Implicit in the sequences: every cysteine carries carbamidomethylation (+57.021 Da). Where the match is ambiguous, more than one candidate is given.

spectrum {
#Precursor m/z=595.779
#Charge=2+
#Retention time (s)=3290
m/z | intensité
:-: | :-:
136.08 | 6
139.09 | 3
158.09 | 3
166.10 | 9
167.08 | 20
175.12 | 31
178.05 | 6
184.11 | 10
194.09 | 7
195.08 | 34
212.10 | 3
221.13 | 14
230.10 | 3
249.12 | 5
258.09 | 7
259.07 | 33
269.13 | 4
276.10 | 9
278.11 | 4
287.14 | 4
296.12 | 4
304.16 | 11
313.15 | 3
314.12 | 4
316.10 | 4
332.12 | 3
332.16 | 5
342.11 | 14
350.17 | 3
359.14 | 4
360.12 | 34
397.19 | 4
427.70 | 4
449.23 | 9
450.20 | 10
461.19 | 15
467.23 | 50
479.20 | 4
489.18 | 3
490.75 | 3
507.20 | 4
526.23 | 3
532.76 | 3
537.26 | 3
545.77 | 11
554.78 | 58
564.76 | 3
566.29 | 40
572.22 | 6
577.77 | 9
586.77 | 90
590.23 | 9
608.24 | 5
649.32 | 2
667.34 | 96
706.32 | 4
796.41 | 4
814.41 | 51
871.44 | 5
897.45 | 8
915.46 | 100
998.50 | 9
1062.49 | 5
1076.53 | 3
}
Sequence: QM[+15.9949]TFTVYER
Match confidence: 0.99
Mods: oxidation on M2
Source protein: Vitellogenin (RvY_01073-1, A0A1D1UL42)
Protein positions: 1236-1244
Taxon: Ramazzottius varieornatus
Neutral mass: 1189.543 Da
Assigned peaks: immonium Y at 136.08, y1-NH3 at 158.09, y1 at 175.12, b2-CH4SO at 212.10, internal-TF-CO at 221.13, internal-TF at 249.12, b2-H2O at 258.09, b2-NH3 at 259.07, b2 at 276.10, y2-NH3 at 287.14, y2 at 304.16, b3-CH4SO at 313.15, internal-TFT-H2O at 332.16, internal-TFT at 350.17, b3-H2O at 359.14, b3-NH3 at 360.12, y7-H2O++ at 449.23, y3-NH3 at 450.20, y3 at 467.23, b4-NH3 at 507.20, y4 at 566.29, p-H2O++ at 586.77, b5-NH3 at 608.24, y5-H2O at 649.32, y5 at 667.34, b6-H2O at 706.32, y6-H2O at 796.41, y6 at 814.41, y7-H2O at 897.45, y7 at 915.46, y8-CH4SO at 998.50, y8 at 1062.49

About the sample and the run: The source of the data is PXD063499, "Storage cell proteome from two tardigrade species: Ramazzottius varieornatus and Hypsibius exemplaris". Species listed for the study: Ramazzottius varieornatus and Hypsibius exemplaris. Two tardigrade species with different desiccation tolerance were compared by proteomics of their isolated storage cells, aiming to identify protein differences that could explain the tolerance disparity. Storage cells were isolated from starved adult animals of each species. Digestion protease: trypsin. The peptide ions were fragmented by HCD; the mass spectrometer was Orbitrap Exploris 480.